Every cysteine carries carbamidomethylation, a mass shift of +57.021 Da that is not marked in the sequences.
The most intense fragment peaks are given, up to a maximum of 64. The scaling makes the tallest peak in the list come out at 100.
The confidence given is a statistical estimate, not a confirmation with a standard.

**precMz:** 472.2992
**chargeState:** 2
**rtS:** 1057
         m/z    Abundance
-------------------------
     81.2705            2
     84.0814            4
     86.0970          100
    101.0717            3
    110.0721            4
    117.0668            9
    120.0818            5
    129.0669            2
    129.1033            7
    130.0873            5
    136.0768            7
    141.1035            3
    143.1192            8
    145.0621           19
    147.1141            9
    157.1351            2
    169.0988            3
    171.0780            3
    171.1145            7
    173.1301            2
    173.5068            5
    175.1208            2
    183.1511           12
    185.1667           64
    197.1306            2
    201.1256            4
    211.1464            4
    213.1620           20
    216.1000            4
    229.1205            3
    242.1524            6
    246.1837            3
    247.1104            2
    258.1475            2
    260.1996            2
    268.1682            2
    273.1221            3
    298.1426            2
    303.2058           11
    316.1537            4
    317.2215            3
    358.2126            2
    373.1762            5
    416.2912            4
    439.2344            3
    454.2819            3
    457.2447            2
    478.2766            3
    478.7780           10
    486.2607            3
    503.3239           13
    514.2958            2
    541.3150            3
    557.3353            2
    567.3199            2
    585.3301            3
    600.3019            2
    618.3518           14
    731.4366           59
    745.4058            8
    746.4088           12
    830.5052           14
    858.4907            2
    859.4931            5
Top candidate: IVLDSLGVK
Probability: 99%
Modifications: none | Formula: C43H78N10O13 | Theoretical neutral mass: 942.5750 Da | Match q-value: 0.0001 | Taxon: Saccharomyces cerevisiae | Observed mass: 942.584 Da
Ions assigned: 84.0814 (immonium K-NH3), 86.0970 (immonium L/I), 129.1033 (y1-H2O), 130.0873 (y1-NH3), 143.1192 (int. LG-CO), 147.1141 (y1), 171.1145 (int. LG), 173.1301 (int. SL-CO), 185.1667 (a2), 201.1256 (int. SL), 213.1620 (b2), 229.1205 (int. LD), 246.1837 (y2), 258.1475 (int. SLG), 298.1426 (int. LDS-H2O), 303.2058 (y3), 316.1537 (int. LDS), 373.1762 (int. DSLG), 416.2912 (y4), 503.3239 (y5), 618.3518 (y6), 731.4366 (y7), 830.5052 (y8)
Probably mixed in: SGAGLAPLGFSHGLK, 3+, precursor 471.27. Ions: 145.0621 (b2), 216.1000 (b3), 260.1996 (y2), 273.1221 (b4), 317.2215 (y3), 454.2819 (y4), 457.2447 (b6), 541.3150 (y5), 745.4058 (y7), 858.4907 (y8)

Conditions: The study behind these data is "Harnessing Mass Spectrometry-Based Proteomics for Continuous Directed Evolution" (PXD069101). Biological source: Saccharomyces cerevisiae. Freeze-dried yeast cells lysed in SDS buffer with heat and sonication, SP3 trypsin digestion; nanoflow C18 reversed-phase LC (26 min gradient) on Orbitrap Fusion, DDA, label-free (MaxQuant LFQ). The sample: method: nano C18 LC, Orbitrap Fusion DDA, label-free. The protease here was trypsin. Fragmentation was carried out by HCD.